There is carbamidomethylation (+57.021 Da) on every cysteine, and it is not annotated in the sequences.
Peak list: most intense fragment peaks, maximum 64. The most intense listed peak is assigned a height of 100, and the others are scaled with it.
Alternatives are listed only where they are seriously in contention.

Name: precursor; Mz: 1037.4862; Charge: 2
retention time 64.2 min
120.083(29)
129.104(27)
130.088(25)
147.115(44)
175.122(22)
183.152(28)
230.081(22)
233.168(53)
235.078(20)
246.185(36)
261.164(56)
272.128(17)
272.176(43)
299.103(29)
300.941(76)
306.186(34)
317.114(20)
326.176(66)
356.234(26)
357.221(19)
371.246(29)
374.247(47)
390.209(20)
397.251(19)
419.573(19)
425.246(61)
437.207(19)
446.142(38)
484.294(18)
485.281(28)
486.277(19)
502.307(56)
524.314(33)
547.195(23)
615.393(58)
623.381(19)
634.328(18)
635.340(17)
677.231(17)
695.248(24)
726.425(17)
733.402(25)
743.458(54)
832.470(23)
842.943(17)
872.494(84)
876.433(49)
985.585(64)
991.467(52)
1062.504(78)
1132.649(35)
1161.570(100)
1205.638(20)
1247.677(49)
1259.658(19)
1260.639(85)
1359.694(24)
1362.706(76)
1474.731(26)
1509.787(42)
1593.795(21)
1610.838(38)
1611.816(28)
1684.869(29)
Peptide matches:
  DNSM(+15.99)TFDDFLEQLQQVK: probable
Modifications: oxidation on M4
Elemental formula: C89H136N22O33S
Calculated mass: 2072.9361 Da
Precursor error: +10.5 ppm
Explained intensity: 46%
Cleavages seen: 15 of 16
Protein: Signal recognition particle protein (ffh, A0A1D2K7G6)
Residues: 326-342
Taxon: Brochothrix thermosphacta
Observed mass: 2072.958 Da
Order taken from the database: D1-N2
Peaks accounted for:
120.083(29) imm(F)
129.104(27) y1-H2O
130.088(25) y1-NH3
147.115(44) y1
175.122(22) ?
183.152(28) ?
230.081(22) b2
233.168(53) ?
235.078(20) ?
246.185(36) y2
261.164(56) ?
272.128(17) ?
272.176(43) ?
299.103(29) b3-H2O
300.941(76) ?
306.186(34) ?
317.114(20) b3
326.176(66) ?
356.234(26) y3-H2O
357.221(19) y3-NH3
371.246(29) ?
374.247(47) y3
390.209(20) int FLE
397.251(19) ?
419.573(19) ?
425.246(61) ?
437.207(19) ?
446.142(38) b4-H2O
484.294(18) y8-H2O(2+)
485.281(28) y4-NH3
486.277(19) ?
502.307(56) y4
524.314(33) ?
547.195(23) b5-H2O
615.393(58) y5
623.381(19) ?
634.328(18) ?
635.340(17) ?
677.231(17) ?
695.248(24) b6-NH3
726.425(17) y6-NH3
733.402(25) ?
743.458(54) y6
832.470(23) ?
842.943(17) ?
872.494(84) y7
876.433(49) ?
985.585(64) y8
991.467(52) ?
1062.504(78) ?
1132.649(35) y9
1161.570(100) ?
1205.638(20) ?
1247.677(49) y10
1259.658(19) ?
1260.639(85) ?
1359.694(24) ?
1362.706(76) y11
1474.731(26) ?
1509.787(42) y12
1593.795(21) y13-NH3
1610.838(38) y13
1611.816(28) ?
1684.869(29) ?

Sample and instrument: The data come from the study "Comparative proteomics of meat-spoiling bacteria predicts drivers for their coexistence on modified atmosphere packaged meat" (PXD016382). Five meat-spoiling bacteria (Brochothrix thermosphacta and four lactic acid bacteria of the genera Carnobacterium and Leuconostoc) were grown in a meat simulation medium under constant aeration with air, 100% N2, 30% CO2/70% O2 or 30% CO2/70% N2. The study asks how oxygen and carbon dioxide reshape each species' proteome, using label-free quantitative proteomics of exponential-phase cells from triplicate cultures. Digestion protease: trypsin. Fragmentation: HCD; instrument: Q Exactive HF-X.